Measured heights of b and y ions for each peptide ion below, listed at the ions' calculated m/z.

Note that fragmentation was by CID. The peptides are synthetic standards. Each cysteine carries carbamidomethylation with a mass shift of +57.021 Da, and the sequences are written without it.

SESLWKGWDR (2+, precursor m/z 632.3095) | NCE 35
217.082=9 b2
290.146=3 y2
304.114=12 b3
331.174=1 y5++
366.190=1 b6++
417.198=5 b4
424.214=9 y6++
476.225=8 y3
480.756=6 y7++
524.272=100 y8++
533.247=91 y4
545.254=1 b9++
588.793=3 y9++
603.277=15 b5
661.342=61 y5
731.372=2 b6
788.394=4 b7
847.421=61 y6
960.505=7 y7
974.473=3 b8
1047.537=14 y8
1089.500=19 b9
1176.580=1 y9

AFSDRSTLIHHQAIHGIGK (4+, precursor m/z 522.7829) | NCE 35
147.113=1 y1
159.113=1 y3++
171.104=1 y5+++
187.624=1 y4++
204.134=1 y2
208.799=1 y6+++
219.113=4 b2
256.153=2 y5++
275.164=1 y8+++
289.140=1 b5++
306.145=1 b3
312.695=1 y6++
317.218=1 y3
320.851=1 y9+++
332.656=1 b6++
348.214=1 y7++
366.537=5 y10+++
374.240=3 y4
383.180=1 b7++
404.232=2 y11+++
412.243=1 y8++
421.172=1 b4
422.551=1 b11+++
439.722=1 b8++
465.237=3 b12+++
475.609=1 y13+++
480.772=7 y9++
488.916=4 b13+++
496.264=4 b9++
504.620=6 y14+++
511.299=11 y5
526.611=1 b14+++
549.302=6 y10++
556.653=8 y15+++
564.793=3 b10++
572.297=2 b15+++
577.273=1 b5
591.304=2 b16+++
594.996=4 y16+++
605.844=5 y11++
624.006=100 y17+++
624.383=100 y6
628.999=1 b17+++
633.323=2 b11++
648.006=2 b18+++
664.305=1 b6
673.029=17 y18+++
695.420=1 y7
697.352=1 b12++
712.910=1 y13++
732.871=3 b13++
756.426=1 y14++
765.353=1 b7
789.413=4 b14++
823.478=1 y8
834.476=1 y15++
857.942=1 b15++
878.437=2 b8
935.506=1 y17++
960.537=1 y9
991.521=2 b9
1128.580=1 b10

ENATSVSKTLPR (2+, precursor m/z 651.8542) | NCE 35
244.093=6 b2
272.172=27 y2
315.130=10 b3
351.219=1 y6++
385.256=22 y3
400.753=1 y7++
416.178=3 b4
444.269=8 y8++
486.303=69 y4
494.793=30 y9++
503.210=3 b5
516.272=1 b10++
530.311=44 y10++
564.798=2 b11++
587.333=23 y11++
602.278=7 b6
614.398=29 y5
689.310=2 b7
701.430=100 y6
800.499=40 y7
817.405=5 b8
887.531=61 y8
918.453=9 b9
988.579=34 y9
1031.537=12 b10
1059.616=12 y10
1128.589=1 b11
1173.659=1 y11

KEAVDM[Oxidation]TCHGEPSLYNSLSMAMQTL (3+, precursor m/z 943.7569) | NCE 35
329.182=1 b3
345.660=1 b6++
361.208=6 y3
396.184=1 b7++
428.250=2 b4
476.199=1 b8++
492.249=2 y4
543.277=4 b5
563.286=4 y5
573.239=2 b10++
637.761=31 b11++
686.287=4 b12++
690.313=1 b6
694.326=4 y6
729.803=6 b13++
781.358=13 y7
786.345=27 b14++
791.360=2 b7
867.877=32 b15++
894.442=36 y8
951.391=1 b8
968.414=7 b17++
981.474=5 y9
1024.956=52 b18++
1068.472=24 b19++
1070.479=2 y19++
1088.450=6 b9
1095.517=7 y10
1133.993=50 b20++
1143.997=6 y20++
1145.471=1 b10
1169.511=87 b21++
1201.510=5 y21++
1235.031=100 b22++
1258.581=7 y11
1274.514=4 b11
1286.563=2 y23++
1299.061=92 b23++
1351.084=4 y24++
1371.567=2 b12
1371.665=2 y12
1458.599=1 b13
1458.697=1 y13
1555.750=5 y14
1571.683=1 b14
1684.792=1 y15
1741.813=1 y16

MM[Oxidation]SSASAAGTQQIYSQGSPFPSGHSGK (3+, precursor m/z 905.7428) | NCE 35
279.083=9 b2
291.166=3 y3
335.169=1 y7++
366.115=6 b3
428.225=2 y4
453.147=4 b4
457.230=5 y9++
485.247=3 y5
500.746=4 y10++
524.184=6 b5
529.257=3 y11++
572.279=3 y6
593.286=6 y12++
611.216=4 b6
636.802=7 y13++
669.331=43 y7
682.253=7 b7
718.334=19 y14++
753.291=10 b8
774.876=9 y15++
810.312=6 b9
816.400=9 y8
838.905=7 y16++
911.360=1 b10
913.453=23 y9
1000.485=10 y10
1017.487=100 y20++
1039.418=13 b11
1053.006=72 y21++
1057.506=19 y11
1167.477=8 b12
1175.557=74 y24++
1185.565=4 y12
1256.547=4 b25++
1272.597=9 y13
1280.561=10 b13
1285.058=9 b26++
1435.660=14 y14
1443.624=3 b14
1530.656=1 b15
1548.744=2 y15
1658.715=1 b16
1676.803=1 y16
1715.736=1 b17
1802.768=2 b18
1804.861=1 y17
1905.909=1 y18
1962.930=1 y19

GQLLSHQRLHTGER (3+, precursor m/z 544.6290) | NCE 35
175.119=3 y1
181.095=1 y3++
186.087=13 b2
299.171=11 b3
300.148=2 y5++
304.162=1 y2
318.677=1 b6++
356.690=1 y6++
361.183=2 y3
382.706=1 b7++
412.255=2 b4
434.741=7 y7++
460.757=3 b8++
462.231=6 y4
498.770=18 y8++
499.287=18 b5
517.299=4 b9++
567.300=16 y9++
585.828=3 b10++
599.290=4 y5
610.816=46 y10++
636.346=4 b6
636.352=4 b11++
664.863=1 b12++
667.358=87 y11++
712.374=3 y6
723.900=100 y12++
729.384=11 b13++
764.405=1 b7
868.475=1 y7
920.506=1 b8
996.533=1 y8
1033.590=1 b9
1170.649=1 b10

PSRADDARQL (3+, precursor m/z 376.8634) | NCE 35
132.102=1 y1
171.100=1 b3++
185.092=1 b2
206.619=1 b4++
208.634=1 y3++
244.153=1 y4++
260.160=1 y2
264.132=30 b5++
301.666=1 y5++
321.646=22 b6++
341.193=1 b3
357.164=2 b7++
359.180=1 y6++
412.230=1 b4
416.262=5 y3
435.215=8 b8++
472.749=8 y8++
487.299=19 y4
499.244=9 b9++
516.265=100 y9++
527.257=2 b5
602.326=13 y5
642.284=2 b6
713.321=1 b7
717.353=1 y6
788.390=1 y7
869.422=1 b8

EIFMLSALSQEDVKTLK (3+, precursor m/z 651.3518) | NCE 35
243.134=1 b2
245.173=1 y4++
260.197=1 y2
352.221=1 y6++
361.245=1 y3
390.202=1 b3
416.742=1 y7++
480.772=2 y8++
489.340=1 y4
524.288=9 y9++
580.830=10 y10++
588.408=4 y5
616.348=31 y11++
634.327=4 b5
659.864=66 y12++
703.435=3 y6
716.406=100 y13++
721.359=1 b6
781.927=34 y14++
832.477=1 y7
855.461=41 y15++
903.471=1 b16++
912.003=1 y16++
960.536=1 y8
992.512=1 b9
1047.568=1 y9
1120.571=1 b10
1231.689=1 y11
1364.640=1 b12